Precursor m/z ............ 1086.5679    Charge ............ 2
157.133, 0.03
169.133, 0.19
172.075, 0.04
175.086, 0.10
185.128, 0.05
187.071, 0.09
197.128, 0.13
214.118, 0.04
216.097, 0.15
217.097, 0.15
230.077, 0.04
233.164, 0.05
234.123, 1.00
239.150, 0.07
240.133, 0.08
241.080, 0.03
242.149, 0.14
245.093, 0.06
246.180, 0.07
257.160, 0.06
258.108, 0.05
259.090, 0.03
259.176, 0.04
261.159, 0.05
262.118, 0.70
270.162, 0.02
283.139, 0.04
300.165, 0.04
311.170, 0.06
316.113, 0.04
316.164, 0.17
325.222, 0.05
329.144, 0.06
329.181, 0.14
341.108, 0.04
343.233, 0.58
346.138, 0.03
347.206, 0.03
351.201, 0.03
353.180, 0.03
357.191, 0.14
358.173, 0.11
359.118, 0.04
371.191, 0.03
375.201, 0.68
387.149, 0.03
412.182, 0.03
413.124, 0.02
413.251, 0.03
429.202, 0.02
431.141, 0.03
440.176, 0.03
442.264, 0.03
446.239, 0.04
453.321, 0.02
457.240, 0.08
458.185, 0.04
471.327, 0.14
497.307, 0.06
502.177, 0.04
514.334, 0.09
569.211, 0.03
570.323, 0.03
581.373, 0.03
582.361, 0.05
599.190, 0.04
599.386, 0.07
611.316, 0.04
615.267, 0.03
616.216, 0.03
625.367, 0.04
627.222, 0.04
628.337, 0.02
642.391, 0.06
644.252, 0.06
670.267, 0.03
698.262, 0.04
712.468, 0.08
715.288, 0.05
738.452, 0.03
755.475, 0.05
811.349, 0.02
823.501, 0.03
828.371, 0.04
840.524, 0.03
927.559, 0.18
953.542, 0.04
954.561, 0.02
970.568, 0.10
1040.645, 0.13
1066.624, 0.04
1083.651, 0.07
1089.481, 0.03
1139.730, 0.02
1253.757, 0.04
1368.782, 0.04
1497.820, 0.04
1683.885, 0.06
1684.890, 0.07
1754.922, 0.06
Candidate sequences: not identified

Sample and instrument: The digestion used trypsin. Spectra were acquired by HCD fragmentation.